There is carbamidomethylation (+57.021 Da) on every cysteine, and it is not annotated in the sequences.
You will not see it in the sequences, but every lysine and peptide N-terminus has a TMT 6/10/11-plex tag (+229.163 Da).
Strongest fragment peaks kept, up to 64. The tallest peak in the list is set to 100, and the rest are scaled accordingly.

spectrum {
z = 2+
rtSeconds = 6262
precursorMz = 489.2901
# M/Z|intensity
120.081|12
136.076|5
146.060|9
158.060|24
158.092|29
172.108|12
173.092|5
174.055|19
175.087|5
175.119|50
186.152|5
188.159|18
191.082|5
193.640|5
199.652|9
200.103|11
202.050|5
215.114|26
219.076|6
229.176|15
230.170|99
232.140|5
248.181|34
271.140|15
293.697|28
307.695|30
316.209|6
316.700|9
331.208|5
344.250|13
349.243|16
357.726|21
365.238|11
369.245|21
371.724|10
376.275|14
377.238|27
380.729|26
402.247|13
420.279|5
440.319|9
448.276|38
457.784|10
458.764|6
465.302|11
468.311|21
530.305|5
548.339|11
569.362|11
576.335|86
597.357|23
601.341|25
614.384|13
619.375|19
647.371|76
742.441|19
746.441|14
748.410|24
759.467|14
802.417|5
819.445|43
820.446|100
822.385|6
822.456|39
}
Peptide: FAQAVGR
Confidence: almost certain, 99%
Modifications: only the fixed ones
Calculated mass: 976.5657 Da
Error: -0.1 ppm
Matched intensity: 44%
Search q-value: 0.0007
Protein: Isocitrate dehydrogenase [NAD] subunit beta, mitochondrial (IDH3B, O43837)
Protein's organism: Homo sapiens
Neutral mass: 976.566 Da
Labelled peaks: y1 = 175.12; y2 = 232.14; y3 = 331.21; y4 = 402.25; y5 = 530.31; y6 = 601.34; b1 = 377.24; b2 = 448.28; b3 = 576.34; b4 = 647.37; b5 = 746.44; y1-17 = 158.09; y2-17 = 215.11; a1 = 349.24; a2 = 420.28; a3 = 548.34; a4 = 619.38; int. AQA = 271.14; immonium F = 120.08; whole tag = 230.17

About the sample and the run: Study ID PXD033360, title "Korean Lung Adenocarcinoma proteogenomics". This sample is of Homo sapiens origin. The sample: material: lung tissue; clinical group: never-smoker lung adenocarcinoma without EGFR or ALK alteration; extract: tryptic peptides, high-pH reversed-phase fraction, global proteome; fraction: 7. Digestion protease: trypsin. The fragmentation method was HCD, and the measurements were made on Q Exactive.